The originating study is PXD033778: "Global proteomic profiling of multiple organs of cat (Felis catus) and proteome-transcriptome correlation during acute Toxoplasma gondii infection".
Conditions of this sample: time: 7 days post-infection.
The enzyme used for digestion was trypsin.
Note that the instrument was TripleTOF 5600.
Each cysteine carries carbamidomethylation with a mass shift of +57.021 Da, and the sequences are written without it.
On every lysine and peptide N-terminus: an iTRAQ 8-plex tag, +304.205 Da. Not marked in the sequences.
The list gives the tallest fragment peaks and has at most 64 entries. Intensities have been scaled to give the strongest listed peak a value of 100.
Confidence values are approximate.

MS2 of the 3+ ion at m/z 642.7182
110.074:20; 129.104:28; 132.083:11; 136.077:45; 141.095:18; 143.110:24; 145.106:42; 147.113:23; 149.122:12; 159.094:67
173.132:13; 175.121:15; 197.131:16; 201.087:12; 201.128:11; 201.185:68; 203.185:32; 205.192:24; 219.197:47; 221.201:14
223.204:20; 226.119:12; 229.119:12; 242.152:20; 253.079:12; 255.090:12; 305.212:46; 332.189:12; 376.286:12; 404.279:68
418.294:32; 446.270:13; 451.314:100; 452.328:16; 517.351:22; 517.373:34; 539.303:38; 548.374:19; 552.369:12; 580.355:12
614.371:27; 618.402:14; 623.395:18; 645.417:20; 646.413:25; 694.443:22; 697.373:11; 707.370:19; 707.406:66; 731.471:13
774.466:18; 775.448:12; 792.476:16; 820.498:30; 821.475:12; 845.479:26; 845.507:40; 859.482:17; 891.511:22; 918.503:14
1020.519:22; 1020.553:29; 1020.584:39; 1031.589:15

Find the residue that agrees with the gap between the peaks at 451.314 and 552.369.
Difference 101.055, in line with threonine (T) (residue mass 101.048).

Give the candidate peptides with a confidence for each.
SFPALAELVAATK, very strong

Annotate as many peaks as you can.
- y(1), 451.314
- y(2), 552.369
- y(3), 623.395
- y(4), 694.443
- b(2), 539.303
- b(4), 707.406
- b(5), 820.498
- b(6), 891.511
- b(7), 1020.553
- cleaved tag, 305.212

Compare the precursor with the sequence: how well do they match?
Against the calculated m/z of 642.7222, the error is -6.2 ppm.